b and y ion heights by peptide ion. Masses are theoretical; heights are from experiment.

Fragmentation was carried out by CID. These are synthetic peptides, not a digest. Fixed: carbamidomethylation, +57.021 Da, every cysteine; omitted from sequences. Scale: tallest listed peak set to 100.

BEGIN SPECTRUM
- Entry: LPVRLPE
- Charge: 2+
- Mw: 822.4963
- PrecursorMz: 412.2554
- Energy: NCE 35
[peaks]
* [211.144,6] (b2)
* [245.113,9] (y2)
* [307.187,1] (y5(2+))
* [310.213,2] (b3)
* [338.729,7] (b6(2+))
* [355.713,100] (y6(2+))
* [358.197,2] (y3)
* [466.314,2] (b4)
* [514.298,4] (y4)
* [579.398,11] (b5)
* [613.367,19] (y5)
* [710.420,11] (y6)
END SPECTRUM

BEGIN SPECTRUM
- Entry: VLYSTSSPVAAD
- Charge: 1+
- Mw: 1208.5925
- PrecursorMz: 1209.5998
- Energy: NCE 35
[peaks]
* [472.240,48] (y5)
* [559.272,19] (y6)
* [564.303,3] (b5)
* [646.304,9] (y7)
* [651.335,2] (b6)
* [738.367,15] (b7)
* [747.352,8] (y8)
* [834.384,18] (y9)
* [835.420,4] (b8)
* [934.488,30] (b9)
* [997.447,22] (y10)
* [1005.525,66] (b10)
* [1076.562,100] (b11)
END SPECTRUM

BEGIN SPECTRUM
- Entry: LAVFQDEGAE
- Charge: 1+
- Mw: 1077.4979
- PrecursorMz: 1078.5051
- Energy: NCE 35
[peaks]
* [405.162,2] (y4)
* [431.265,2] (b4)
* [520.189,7] (y5)
* [559.324,11] (b5)
* [648.247,18] (y6)
* [674.351,15] (b6)
* [795.316,32] (y7)
* [803.393,38] (b7)
* [860.415,23] (b8)
* [894.384,14] (y8)
* [931.452,100] (b9)
* [965.421,2] (y9)
END SPECTRUM

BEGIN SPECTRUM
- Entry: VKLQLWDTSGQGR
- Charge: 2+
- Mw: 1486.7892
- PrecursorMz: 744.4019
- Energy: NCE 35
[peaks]
* [228.171,5] (b2)
* [232.140,2] (y2)
* [341.255,8] (b3)
* [360.199,2] (y3)
* [384.742,2] (b6(2+))
* [417.220,11] (y4)
* [453.707,3] (y8(2+))
* [469.313,5] (b4)
* [504.252,12] (y5)
* [510.249,1] (y9(2+))
* [564.806,4] (b10(2+))
* [574.278,1] (y10(2+))
* [582.397,16] (b5)
* [605.300,55] (y6)
* [628.835,1] (b11(2+))
* [630.820,2] (y11(2+))
* [657.346,3] (b12(2+))
* [694.868,27] (y12(2+))
* [720.327,53] (y7)
* [768.477,13] (b6)
* [883.504,31] (b7)
* [906.406,100] (y8)
* [984.551,5] (b8)
* [1019.490,53] (y9)
* [1071.583,6] (b9)
* [1128.605,3] (b10)
* [1147.549,30] (y10)
* [1256.663,5] (b11)
* [1260.633,50] (y11)
* [1313.685,2] (b12)
END SPECTRUM

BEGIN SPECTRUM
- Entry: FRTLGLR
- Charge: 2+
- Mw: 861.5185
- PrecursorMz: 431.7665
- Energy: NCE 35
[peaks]
* [175.119,51] (y1)
* [229.658,1] (y4(2+))
* [259.658,1] (b4(2+))
* [288.203,12] (y2)
* [304.177,24] (b2)
* [344.711,1] (b6(2+))
* [345.224,24] (y3)
* [358.232,7] (y6(2+))
* [405.224,6] (b3)
* [458.309,21] (y4)
* [518.309,14] (b4)
* [559.356,100] (y5)
* [575.330,24] (b5)
* [688.414,82] (b6)
* [715.457,3] (y6)
END SPECTRUM